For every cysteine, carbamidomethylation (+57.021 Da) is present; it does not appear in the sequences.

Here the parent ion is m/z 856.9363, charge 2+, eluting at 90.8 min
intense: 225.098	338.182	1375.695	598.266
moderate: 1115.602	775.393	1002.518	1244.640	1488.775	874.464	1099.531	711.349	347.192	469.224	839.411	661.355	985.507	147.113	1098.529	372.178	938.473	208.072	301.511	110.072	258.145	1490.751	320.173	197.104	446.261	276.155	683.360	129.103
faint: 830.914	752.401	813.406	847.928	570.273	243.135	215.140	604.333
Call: SHLMEIQVNGGTVAEK [99%]
Modified residues: none | Formula: C72H121N21O25S | Explained intensity: 89% | Bonds covered: 14 of 15 | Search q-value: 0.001 | Neutral mass: 1711.858 Da | Order not shown by the fragments: G11-T12
What each peak is: {"y1": 147.113, "y2": 276.155, "y3": 347.192, "y4": 446.261, "y6": 604.333, "y7": 661.355, "y8": 775.393, "y9": 874.464, "y10": 1002.518, "y11": 1115.602, "y12": 1244.640, "y13": 1375.695, "y14": 1488.775, "y15 2+": 813.406, "b2": 225.098, "b3": 338.182, "b4": 469.224, "b5": 598.266, "b6": 711.349, "b7": 839.411, "b8": 938.473, "y1-H2O": 129.103, "y2-H2O": 258.145, "y10-NH3": 985.507, "b3-H2O": 320.173, "a2": 197.104, "a5": 570.273, "a6": 683.360, "prec-H2O 2+": 847.928, "internal-EI-CO": 215.140, "internal-EI": 243.135, "imm. H": 110.072}

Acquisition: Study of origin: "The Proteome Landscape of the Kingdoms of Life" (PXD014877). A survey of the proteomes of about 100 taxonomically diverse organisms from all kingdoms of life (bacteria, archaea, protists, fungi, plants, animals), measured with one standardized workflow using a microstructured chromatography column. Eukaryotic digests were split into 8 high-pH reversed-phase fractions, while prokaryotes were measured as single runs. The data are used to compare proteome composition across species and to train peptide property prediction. Experimental condition: organism: Gallus gallus; fraction: high-pH fraction 7. Digestion: trypsin. Precursors were fragmented using HCD; instrument: Q Exactive.